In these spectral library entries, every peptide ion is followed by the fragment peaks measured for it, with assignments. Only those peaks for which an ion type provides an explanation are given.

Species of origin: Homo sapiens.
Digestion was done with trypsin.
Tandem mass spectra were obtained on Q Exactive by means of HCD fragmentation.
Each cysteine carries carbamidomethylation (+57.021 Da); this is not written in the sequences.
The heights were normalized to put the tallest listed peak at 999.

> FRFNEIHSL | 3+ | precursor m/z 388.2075
132.102 128 y1
201.123 41 y2-H2O
219.134 182 y2
223.155 66 internal IH-CO
225.098 373 internal HS
234.124 130 internal FN-CO
251.150 452 internal IH
262.117 44 internal FN
287.150 999 b2-NH3
304.177 690 b2
338.182 449 y3-H2O
356.194 577 y3
362.182 145 internal EIH-H2O
380.193 122 internal EIH
418.220 88 internal RFN
423.250 190 a3
451.247 229 b3
464.229 45 b7-NH3^2+
467.223 47 internal EIHS
469.277 168 y4
499.263 67 y8-H2O^2+
499.762 77 y8-NH3^2+
507.745 41 b8-NH3^2+
508.271 41 y8^2+
537.294 127 a4
547.265 127 internal RFNE
565.289 365 b4
580.309 88 y5-H2O
598.317 71 y5
666.336 91 a5
676.322 84 b5-H2O
677.308 152 b5-NH3
694.333 215 b5
790.387 165 b6-NH3
807.412 77 b6
Confidence: almost certain